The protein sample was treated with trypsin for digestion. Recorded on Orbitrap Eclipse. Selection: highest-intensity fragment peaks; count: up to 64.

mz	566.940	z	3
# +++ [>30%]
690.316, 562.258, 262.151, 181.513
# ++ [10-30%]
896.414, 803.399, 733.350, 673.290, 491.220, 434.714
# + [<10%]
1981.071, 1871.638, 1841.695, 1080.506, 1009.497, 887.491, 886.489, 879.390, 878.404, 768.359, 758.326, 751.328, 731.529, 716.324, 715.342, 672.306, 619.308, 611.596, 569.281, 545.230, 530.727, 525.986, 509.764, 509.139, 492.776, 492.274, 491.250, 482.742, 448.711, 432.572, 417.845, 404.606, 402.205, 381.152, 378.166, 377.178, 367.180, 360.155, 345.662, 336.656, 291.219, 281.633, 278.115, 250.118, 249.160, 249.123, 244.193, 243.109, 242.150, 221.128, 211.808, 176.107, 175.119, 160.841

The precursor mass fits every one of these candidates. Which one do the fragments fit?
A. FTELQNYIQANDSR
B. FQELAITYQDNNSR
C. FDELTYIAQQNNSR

A
Matches among the b and y ions: 18 for A, 2 for B and 2 for C.

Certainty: 99%
Ion assignments:
y1 175.119
y2 262.151
y3 377.178
y4 491.220
y5 562.258
y5 2+ 281.633
y6 690.316
y6 2+ 345.662
y7 803.399
y7 2+ 402.205
y9 1080.506
b2 249.123
b3 378.166
b4 491.250
b5 619.308
b6 733.350
b7 896.414
b8 1009.497
y5-NH3 545.230
y6-H2O 672.306
y6-NH3 673.290
y6-H2O 2+ 336.656
b3-H2O 360.155
b6-H2O 715.342
b6-NH3 716.324
b7-H2O 878.404
b7-NH3 879.390
a2 221.128
internal LQ 242.150
internal QN 243.109
internal NY-CO 250.118
internal NY 278.115